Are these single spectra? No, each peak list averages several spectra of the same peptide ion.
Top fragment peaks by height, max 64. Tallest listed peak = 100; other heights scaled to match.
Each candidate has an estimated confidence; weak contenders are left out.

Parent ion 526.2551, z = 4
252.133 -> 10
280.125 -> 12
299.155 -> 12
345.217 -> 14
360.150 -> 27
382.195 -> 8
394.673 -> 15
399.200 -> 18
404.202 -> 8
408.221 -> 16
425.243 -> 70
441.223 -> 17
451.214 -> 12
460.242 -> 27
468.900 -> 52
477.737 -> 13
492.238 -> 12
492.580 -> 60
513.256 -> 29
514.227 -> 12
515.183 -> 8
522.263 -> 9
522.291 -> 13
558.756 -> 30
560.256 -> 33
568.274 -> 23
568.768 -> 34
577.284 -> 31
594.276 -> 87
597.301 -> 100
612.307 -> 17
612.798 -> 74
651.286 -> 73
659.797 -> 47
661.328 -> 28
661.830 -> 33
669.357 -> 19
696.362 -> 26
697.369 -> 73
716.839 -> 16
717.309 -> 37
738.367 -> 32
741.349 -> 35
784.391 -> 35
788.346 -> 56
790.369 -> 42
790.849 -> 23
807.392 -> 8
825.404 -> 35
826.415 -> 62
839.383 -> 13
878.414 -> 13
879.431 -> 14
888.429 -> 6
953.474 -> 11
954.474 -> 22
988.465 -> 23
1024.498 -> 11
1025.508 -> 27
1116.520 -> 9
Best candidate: KQPAPFDMAQSIHHDSHR (0.99)
Mods: none
Molecular formula: C90H136N30O27S
Cleavages seen: 12 of 17
Ions assigned: {"399.200": "y3", "514.227": "y4", "651.286": "y5", "788.346": "y6", "394.673": "y6(2+)", "451.214": "y7(2+)", "988.465": "y8", "1116.520": "y9", "558.756": "y9(2+)", "594.276": "y10(2+)", "659.797": "y11(2+)", "717.309": "y12(2+)", "790.849": "y13(2+)", "839.383": "y14(2+)", "425.243": "b4", "522.291": "b5", "669.357": "b6", "784.391": "b7", "408.221": "b4-NH3", "360.150": "int. PFD"}

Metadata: The material is from Zea mays. Fragmentation by CID.